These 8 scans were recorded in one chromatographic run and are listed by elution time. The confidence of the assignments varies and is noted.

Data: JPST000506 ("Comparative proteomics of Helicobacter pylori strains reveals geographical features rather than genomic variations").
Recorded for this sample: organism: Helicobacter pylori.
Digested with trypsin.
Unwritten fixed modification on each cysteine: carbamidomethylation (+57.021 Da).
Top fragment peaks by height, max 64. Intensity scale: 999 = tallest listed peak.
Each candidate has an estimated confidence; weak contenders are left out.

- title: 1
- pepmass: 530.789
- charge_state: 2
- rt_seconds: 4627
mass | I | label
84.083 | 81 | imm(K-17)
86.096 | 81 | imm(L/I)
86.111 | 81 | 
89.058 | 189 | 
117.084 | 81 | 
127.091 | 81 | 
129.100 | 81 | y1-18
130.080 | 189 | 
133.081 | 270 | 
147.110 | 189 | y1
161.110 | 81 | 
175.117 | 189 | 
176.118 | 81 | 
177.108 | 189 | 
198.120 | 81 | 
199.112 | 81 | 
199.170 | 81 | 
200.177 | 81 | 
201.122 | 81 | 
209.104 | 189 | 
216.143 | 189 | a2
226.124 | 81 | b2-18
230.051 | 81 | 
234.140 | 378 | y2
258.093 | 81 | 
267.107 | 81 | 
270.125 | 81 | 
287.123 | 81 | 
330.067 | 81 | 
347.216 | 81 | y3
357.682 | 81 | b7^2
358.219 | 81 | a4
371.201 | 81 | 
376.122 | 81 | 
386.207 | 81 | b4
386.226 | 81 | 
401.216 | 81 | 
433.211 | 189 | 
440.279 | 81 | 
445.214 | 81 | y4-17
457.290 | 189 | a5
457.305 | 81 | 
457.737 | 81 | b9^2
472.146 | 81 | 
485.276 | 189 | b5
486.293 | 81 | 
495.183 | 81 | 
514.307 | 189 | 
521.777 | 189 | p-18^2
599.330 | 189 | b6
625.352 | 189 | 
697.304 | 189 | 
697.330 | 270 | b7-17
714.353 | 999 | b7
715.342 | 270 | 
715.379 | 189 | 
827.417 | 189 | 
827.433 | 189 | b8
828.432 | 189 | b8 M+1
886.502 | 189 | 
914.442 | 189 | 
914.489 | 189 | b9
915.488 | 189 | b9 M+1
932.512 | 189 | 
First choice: RSAAVNDLSK, probability 99%

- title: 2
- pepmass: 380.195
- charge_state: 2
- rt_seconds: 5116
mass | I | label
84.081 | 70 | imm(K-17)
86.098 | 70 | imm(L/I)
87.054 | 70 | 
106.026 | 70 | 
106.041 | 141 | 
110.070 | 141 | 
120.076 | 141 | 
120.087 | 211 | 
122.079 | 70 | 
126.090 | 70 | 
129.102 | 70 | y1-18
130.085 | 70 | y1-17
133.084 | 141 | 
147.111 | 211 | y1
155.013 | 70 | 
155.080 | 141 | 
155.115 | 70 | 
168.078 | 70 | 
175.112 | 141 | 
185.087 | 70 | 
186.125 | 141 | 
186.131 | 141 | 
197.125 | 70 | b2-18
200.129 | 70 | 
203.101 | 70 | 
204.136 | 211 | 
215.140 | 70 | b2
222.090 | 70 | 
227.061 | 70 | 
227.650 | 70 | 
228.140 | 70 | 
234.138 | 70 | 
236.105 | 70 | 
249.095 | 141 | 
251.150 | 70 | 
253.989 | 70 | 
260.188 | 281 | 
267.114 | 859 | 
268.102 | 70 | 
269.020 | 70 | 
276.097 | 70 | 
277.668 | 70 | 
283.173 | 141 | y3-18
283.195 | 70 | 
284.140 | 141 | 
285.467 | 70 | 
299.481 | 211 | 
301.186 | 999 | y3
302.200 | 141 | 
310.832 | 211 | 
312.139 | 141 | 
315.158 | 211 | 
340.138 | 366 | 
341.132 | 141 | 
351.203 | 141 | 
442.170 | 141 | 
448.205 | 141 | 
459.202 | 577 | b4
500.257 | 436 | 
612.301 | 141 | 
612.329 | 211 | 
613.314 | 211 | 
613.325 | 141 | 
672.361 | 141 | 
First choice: TLEDGPK, probability 30%

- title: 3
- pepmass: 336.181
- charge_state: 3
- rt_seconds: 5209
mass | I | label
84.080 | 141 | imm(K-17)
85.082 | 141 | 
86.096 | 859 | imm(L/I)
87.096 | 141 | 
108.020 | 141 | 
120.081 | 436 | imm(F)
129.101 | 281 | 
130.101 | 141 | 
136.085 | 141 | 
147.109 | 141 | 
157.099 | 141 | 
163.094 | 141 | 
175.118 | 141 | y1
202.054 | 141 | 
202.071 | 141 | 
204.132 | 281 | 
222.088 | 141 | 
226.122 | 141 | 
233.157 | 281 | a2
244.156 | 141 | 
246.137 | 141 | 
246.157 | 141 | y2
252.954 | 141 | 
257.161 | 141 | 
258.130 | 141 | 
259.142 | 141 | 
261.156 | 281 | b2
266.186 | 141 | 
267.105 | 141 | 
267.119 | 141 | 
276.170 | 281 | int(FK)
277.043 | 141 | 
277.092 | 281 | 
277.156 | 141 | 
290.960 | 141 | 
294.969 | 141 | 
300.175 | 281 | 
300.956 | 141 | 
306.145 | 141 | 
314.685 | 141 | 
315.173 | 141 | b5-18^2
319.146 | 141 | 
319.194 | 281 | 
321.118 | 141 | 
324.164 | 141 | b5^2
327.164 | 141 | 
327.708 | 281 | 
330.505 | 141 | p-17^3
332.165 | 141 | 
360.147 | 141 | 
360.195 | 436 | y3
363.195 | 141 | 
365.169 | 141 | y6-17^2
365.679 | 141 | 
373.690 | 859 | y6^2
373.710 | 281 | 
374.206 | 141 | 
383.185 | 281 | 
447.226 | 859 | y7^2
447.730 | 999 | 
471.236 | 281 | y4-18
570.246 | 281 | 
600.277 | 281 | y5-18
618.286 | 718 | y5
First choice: LFKEENAR, probability 90%

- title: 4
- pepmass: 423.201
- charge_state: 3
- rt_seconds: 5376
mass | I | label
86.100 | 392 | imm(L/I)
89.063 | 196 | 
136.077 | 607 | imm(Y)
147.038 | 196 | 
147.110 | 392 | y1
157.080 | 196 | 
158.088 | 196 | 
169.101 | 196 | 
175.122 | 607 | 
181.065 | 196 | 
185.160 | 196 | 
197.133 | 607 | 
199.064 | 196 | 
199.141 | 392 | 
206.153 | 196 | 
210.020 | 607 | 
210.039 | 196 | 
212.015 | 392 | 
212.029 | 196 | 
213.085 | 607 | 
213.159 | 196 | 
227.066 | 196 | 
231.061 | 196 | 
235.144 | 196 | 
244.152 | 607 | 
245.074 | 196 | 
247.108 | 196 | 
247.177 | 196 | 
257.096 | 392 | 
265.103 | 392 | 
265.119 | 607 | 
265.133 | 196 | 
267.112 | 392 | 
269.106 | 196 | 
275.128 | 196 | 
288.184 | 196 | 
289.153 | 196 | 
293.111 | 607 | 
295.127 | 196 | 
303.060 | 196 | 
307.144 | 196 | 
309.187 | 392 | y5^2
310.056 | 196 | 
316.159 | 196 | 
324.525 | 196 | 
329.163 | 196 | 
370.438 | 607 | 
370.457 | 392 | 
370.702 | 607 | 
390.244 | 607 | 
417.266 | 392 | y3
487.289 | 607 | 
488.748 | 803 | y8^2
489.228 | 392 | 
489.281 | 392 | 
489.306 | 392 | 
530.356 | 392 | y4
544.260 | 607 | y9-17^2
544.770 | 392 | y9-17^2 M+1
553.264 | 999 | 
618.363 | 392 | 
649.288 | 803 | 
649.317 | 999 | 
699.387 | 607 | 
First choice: YQDDESLNRK, probability 90%

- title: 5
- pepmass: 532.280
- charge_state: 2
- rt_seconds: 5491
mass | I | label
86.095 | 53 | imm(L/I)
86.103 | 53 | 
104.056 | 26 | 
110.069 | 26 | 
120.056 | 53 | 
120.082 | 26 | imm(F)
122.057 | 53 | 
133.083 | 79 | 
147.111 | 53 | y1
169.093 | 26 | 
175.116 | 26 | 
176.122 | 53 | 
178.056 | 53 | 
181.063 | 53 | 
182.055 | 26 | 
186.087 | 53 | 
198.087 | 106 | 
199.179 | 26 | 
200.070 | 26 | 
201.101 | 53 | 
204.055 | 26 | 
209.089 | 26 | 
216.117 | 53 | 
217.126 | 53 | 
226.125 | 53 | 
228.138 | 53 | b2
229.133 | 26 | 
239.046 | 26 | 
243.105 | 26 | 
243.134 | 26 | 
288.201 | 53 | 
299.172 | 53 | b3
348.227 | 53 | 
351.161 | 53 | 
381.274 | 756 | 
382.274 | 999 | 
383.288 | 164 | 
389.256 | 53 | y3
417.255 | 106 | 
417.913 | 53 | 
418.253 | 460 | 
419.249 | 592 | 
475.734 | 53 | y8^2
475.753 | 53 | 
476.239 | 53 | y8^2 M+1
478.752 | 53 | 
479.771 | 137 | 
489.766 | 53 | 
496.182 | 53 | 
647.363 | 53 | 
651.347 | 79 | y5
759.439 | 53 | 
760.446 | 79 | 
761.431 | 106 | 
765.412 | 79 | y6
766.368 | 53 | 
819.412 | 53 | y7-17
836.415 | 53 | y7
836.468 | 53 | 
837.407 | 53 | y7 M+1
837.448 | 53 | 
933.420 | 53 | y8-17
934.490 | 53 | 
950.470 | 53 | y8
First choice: INANFDNKK, probability 90%

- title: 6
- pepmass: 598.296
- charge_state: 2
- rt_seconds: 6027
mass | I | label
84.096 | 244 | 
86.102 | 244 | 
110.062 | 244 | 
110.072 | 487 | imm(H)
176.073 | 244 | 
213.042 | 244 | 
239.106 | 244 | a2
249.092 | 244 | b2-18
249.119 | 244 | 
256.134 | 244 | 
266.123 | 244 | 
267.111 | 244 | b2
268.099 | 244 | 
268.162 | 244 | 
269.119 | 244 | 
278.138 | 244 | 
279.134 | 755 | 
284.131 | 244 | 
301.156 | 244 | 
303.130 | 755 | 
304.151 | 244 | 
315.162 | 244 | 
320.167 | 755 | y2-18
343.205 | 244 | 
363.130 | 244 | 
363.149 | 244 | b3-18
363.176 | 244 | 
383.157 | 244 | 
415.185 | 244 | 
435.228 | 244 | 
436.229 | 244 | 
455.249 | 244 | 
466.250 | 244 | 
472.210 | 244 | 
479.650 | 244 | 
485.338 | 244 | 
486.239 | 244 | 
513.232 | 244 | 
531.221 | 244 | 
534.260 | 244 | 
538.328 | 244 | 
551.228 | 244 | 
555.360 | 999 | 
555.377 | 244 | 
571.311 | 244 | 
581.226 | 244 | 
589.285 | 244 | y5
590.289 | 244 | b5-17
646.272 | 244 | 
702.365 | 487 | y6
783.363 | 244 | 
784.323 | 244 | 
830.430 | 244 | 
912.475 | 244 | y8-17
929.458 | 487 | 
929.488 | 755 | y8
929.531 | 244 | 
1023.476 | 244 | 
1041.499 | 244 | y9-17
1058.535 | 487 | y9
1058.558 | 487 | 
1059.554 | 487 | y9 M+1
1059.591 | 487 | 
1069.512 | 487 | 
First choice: HENIIGHGYR, probability 90%

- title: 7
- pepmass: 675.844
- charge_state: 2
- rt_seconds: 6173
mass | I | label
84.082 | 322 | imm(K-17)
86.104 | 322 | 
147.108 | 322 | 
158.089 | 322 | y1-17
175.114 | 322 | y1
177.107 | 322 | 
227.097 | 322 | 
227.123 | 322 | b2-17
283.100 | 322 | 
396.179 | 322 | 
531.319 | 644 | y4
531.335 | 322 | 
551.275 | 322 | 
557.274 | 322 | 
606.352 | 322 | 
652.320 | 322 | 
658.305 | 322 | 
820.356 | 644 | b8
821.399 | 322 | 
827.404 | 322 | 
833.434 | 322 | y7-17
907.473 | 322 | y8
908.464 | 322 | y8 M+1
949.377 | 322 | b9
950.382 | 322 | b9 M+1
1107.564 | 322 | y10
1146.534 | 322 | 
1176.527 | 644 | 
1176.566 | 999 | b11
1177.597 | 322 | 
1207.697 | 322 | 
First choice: SRAEGFGDEVKR, probability 90%

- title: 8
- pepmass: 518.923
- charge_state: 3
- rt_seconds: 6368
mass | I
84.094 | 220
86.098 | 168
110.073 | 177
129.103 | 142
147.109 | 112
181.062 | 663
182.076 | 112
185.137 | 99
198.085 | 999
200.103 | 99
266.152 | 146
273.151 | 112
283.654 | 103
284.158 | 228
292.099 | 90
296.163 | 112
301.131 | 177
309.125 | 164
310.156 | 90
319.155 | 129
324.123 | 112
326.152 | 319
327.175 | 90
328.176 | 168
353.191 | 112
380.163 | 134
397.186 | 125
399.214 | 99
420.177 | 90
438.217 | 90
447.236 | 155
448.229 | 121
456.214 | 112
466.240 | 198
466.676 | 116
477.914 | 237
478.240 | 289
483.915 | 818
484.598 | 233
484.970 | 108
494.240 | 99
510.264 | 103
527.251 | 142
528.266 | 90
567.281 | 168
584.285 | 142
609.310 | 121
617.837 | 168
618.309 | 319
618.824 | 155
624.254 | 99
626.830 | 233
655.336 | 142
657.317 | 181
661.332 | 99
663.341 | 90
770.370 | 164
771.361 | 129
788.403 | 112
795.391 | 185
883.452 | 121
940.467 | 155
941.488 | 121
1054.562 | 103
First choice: unknown